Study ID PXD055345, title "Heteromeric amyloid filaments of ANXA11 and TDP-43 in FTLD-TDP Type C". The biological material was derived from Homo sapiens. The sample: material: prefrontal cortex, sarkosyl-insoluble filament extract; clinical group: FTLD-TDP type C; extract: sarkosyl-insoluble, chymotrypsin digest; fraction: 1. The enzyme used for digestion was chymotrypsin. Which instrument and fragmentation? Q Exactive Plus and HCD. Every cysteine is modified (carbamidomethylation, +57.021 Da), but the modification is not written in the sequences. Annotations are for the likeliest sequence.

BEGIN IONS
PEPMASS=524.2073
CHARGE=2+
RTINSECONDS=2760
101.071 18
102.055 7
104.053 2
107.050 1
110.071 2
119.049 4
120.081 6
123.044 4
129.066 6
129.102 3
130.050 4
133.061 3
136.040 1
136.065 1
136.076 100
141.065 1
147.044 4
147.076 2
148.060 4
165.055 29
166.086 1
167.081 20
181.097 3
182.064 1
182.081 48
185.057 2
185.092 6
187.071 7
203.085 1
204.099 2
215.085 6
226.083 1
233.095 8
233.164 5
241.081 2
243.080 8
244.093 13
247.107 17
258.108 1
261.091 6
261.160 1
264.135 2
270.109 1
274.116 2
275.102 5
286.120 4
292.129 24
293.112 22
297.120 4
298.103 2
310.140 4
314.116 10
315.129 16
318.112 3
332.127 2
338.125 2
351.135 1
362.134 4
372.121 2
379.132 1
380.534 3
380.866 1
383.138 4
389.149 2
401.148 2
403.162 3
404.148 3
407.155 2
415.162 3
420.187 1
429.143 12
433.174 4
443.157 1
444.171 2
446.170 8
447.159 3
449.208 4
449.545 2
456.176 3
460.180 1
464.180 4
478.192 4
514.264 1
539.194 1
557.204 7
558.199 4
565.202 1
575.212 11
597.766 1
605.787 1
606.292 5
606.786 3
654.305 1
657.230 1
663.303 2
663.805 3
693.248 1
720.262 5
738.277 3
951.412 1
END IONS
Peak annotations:
imm. Q: 101.071
a1: 102.055
imm. M: 104.053
imm. Y: 136.076
y1: 182.081
internal AD: 187.071
internal MA: 203.085
a2: 233.095
b2-H2O: 243.080
internal DQ: 244.093
b2: 261.091
y2-H2O: 292.129
y2-NH3: 293.112
y2: 310.140
b3-H2O: 314.116
internal ADQ: 315.129
internal MAD: 318.112
b3: 332.127
internal DQY: 407.155
internal QYQ: 420.187
b4-H2O: 429.143
internal MADQ: 446.170
b4: 447.159
y3-NH3: 456.176
internal ADQY: 478.192
b5-H2O: 557.204
b5: 575.212
b6-H2O: 720.262
b6: 738.277
Likeliest peptide: EMADQYQY [99%]
Molecular formula: C45H62N10O17S; Explained intensity: 60%; Protein match: 2',3'-cyclic-nucleotide 3'-phosphodiesterase (CNP, P09543)